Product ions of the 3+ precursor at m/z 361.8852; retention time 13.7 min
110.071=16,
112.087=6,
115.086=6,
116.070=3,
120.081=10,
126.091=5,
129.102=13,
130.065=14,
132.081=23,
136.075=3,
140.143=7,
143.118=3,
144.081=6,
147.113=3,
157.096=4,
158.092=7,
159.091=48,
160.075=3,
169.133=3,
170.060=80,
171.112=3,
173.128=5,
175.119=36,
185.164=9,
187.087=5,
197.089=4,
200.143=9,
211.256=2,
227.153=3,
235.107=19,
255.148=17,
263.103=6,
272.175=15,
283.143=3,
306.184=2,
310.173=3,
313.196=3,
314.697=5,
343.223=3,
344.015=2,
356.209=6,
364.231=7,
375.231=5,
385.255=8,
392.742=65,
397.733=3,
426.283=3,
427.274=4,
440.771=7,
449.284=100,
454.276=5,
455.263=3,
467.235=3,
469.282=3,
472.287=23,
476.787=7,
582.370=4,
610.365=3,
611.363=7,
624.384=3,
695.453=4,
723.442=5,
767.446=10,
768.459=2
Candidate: WLGVRPTVR
Match probability: 0.99
Competing matches: none close
Modifications: none; Formula: C50H82N16O11; Theoretical neutral mass: 1082.6349 Da; Share of listed intensity explained: 55%; Cleavages seen: 7 of 8; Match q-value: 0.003; Source protein: Large ribosomal subunit protein uL2 (rplB, Q9L0D7); Organism: Streptomyces coelicolor
Ions assigned: 112.09 immonium R-NH3 | 129.10 internal GV-CO | 143.12 internal LG-CO | 157.10 internal GV | 158.09 y1-NH3+ | 159.09 immonium W | 171.11 internal LG | 175.12 y1+ | 272.18 a2+ | 306.18 y5-NH3++ | 313.20 internal GVR | 314.70 y5++ | 356.21 precursor-NH3+++ | 364.23 y6++ | 375.23 y3+ | 392.74 y7++ | 426.28 internal LGVR | 440.77 y8-NH3++ | 449.28 y8++ | 454.28 y4-H2O+ | 455.26 b8++ | 472.29 y4+ | 611.36 y5-NH3+ | 767.45 y7-NH3+

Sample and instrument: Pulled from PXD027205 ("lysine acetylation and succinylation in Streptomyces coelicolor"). Sample: Streptomyces coelicolor. The sample: strain: M145; material: mycelium cells; medium: TSB with 50 mM glucose; time: log phase, 2 days. Proteins were proteolysed with trypsin. Which instrument and fragmentation? Q Exactive HF-X and HCD.